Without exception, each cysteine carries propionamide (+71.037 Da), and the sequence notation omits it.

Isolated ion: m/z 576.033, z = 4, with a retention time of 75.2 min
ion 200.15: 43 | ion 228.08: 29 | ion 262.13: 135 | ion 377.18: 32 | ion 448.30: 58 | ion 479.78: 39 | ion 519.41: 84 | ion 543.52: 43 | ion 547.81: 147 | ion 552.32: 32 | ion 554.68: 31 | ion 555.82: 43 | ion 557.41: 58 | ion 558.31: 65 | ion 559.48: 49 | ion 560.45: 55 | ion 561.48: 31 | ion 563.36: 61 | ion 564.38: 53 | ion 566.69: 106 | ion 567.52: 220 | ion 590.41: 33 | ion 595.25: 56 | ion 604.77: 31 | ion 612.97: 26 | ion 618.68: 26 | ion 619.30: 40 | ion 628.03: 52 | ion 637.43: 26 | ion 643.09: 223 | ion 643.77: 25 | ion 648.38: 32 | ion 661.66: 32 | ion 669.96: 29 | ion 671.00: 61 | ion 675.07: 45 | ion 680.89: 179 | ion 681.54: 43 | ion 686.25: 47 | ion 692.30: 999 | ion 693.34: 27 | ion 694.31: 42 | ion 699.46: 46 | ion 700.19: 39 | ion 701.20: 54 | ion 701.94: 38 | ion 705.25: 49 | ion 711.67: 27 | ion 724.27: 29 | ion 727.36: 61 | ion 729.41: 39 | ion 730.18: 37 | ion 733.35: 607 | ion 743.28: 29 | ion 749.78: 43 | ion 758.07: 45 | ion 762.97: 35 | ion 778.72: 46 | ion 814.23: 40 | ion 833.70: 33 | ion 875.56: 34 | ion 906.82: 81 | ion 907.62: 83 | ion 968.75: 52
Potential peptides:
1. NLM[Oxidation]DLAIIHKTEEEEAADSR, 99%
Share of listed intensity explained: 33%
Protein: Magnesium-transporting ATPase, P-type 1 (mgtA, Q180M0)
Location: 409-428
Species: Clostridioides difficile
Order not fixed by the main ion series: N1-L2, M3-D4, L5-I7, I8-E14, S19-R20
Fragment ions:
ion 200.15: 43 <?> | ion 228.08: 29 <?> | ion 262.13: 135 <y2> | ion 377.18: 32 <y3> | ion 448.30: 58 <y4> | ion 479.78: 39 <?> | ion 519.41: 84 <y5> | ion 543.52: 43 <?> | ion 547.81: 147 <?> | ion 552.32: 32 <?> | ion 554.68: 31 <?> | ion 555.82: 43 <?> | ion 557.41: 58 <?> | ion 558.31: 65 <?> | ion 559.48: 49 <?> | ion 560.45: 55 <?> | ion 561.48: 31 <?> | ion 563.36: 61 <?> | ion 564.38: 53 <?> | ion 566.69: 106 <?> | ion 567.52: 220 <?> | ion 590.41: 33 <?> | ion 595.25: 56 <?> | ion 604.77: 31 <?> | ion 612.97: 26 <?> | ion 618.68: 26 <?> | ion 619.30: 40 <?> | ion 628.03: 52 <?> | ion 637.43: 26 <?> | ion 643.09: 223 <?> | ion 643.77: 25 <?> | ion 648.38: 32 <y6> | ion 661.66: 32 <?> | ion 669.96: 29 <?> | ion 671.00: 61 <?> | ion 675.07: 45 <?> | ion 680.89: 179 <b18^3> | ion 681.54: 43 <?> | ion 686.25: 47 <?> | ion 692.30: 999 <y18^3> | ion 693.34: 27 <?> | ion 694.31: 42 <?> | ion 699.46: 46 <?> | ion 700.19: 39 <?> | ion 701.20: 54 <?> | ion 701.94: 38 <?> | ion 705.25: 49 <?> | ion 711.67: 27 <?> | ion 724.27: 29 <?> | ion 727.36: 61 <?> | ion 729.41: 39 <?> | ion 730.18: 37 <?> | ion 733.35: 607 <?> | ion 743.28: 29 <?> | ion 749.78: 43 <?> | ion 758.07: 45 <y13^2> | ion 762.97: 35 <?> | ion 778.72: 46 <?> | ion 814.23: 40 <?> | ion 833.70: 33 <?> | ion 875.56: 34 <?> | ion 906.82: 81 <y16^2> | ion 907.62: 83 <?> | ion 968.75: 52 <?>

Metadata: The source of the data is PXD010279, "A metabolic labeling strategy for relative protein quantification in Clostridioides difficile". Derived from Clostridioides difficile 630. Cytosolic protein from sonicated cells, 14N sample mixed 1:1 with 15N heavy standard, SDS-PAGE with 10 gel slices, in-gel trypsin digestion, iRT peptides; nanoLC C18 80 min gradient, LTQ Orbitrap Velos Pro, top-20 DDA. Recorded for this sample: strain: 630Δerm; material: cells; extract: cytosolic protein fraction; medium: brain heart infusion (BHI) complex medium; time: late exponential phase; internal standard: 15N-labelled cells grown on 15N-CDCM. The digestion used trypsin. Mass spectrometer: LTQ Orbitrap Velos. Fragmentation method: CID. Fragments were measured at unit resolution, so match them within 0.5 m/z.